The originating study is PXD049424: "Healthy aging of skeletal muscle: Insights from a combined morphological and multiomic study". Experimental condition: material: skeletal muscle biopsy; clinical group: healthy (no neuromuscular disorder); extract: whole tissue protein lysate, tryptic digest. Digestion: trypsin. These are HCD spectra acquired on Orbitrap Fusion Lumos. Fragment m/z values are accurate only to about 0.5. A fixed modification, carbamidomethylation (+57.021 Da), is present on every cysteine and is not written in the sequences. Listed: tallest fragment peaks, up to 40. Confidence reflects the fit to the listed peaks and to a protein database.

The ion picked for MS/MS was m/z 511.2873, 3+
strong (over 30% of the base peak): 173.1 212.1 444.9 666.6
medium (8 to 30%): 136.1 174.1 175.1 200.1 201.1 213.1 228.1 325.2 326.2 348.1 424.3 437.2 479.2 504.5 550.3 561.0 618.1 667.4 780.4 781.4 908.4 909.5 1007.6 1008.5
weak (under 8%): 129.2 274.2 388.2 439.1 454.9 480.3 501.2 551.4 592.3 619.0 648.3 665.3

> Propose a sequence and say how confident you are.
SIPNIVKDDLYVR (confidence 0.99)

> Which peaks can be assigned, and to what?
y1 +R: 175.1
y2 +V: 274.2
y3 +Y: 437.2
y4 +L: 550.3
y5 +D: 665.3
y6 +D: 780.4
y7 +K: 908.4
y7(2+): 454.9
y8 +V: 1007.6
y8(2+): 504.5
y9(2+) +I: 561.0
y10(2+) +N: 618.1
y11(2+) +P: 666.6
y11(3+): 444.9
b2 +SI: 201.1
y5-17: 648.3
a2: 173.1
Y immonium: 136.1
y4 isotope: 551.4
y6 isotope: 781.4
y7 isotope: 909.5
y8 isotope: 1008.5

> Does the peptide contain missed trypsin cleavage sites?
The missed-cleavage count is 1, with no cut after K7.